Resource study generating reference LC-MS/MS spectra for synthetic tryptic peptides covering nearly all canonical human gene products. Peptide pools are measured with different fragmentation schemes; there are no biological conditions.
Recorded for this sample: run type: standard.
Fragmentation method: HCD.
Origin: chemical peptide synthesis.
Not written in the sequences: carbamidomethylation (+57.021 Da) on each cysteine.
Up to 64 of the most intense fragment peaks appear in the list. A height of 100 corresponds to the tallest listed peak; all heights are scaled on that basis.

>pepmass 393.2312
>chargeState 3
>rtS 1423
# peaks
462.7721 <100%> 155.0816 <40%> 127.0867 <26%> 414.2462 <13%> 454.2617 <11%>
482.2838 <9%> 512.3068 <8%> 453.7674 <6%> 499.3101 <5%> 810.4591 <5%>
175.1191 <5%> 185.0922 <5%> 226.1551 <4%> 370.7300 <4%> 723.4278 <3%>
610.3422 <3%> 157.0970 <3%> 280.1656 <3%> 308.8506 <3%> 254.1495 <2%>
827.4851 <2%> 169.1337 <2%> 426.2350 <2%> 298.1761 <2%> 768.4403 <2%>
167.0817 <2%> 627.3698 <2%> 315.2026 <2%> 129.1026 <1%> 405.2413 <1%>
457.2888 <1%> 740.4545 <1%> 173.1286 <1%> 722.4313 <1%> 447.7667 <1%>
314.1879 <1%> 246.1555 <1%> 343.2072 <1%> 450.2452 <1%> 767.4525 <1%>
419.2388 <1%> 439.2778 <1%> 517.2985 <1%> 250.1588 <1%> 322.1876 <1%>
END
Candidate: GPVPSLQPRAR
Chance of being right: 99%
Chemical formula: C51H88N18O14; Intensity explained: 93%; Cleavages seen: 8 of 10; Observed mass: 1176.672 Da; Order taken from the database: G1-P2, P8-R9
Fragment assignments: 127.0867 = a2 | 155.0816 = b2 | 157.0970 = internal PS-CO | 167.0817 = internal PS-H2O | 175.1191 = y1 | 185.0922 = internal PS | 226.1551 = a3 | 246.1555 = y2 | 250.1588 = y4²⁺ | 254.1495 = b3 | 280.1656 = internal PSL-H2O | 298.1761 = internal PSL | 308.8506 = y8³⁺ | 314.1879 = y5²⁺ | 370.7300 = y6²⁺ | 405.2413 = y7-H2O²⁺ | 414.2462 = y7²⁺ | 426.2350 = internal PSLQ | 453.7674 = y8-H2O²⁺ | 454.2617 = y8-NH3²⁺ | 462.7721 = y8²⁺ | 482.2838 = y4-NH3 | 499.3101 = y4 | 512.3068 = y9²⁺ | 610.3422 = y5-NH3 | 627.3698 = y5 | 723.4278 = y6-NH3 | 740.4545 = y6 | 810.4591 = y7-NH3 | 827.4851 = y7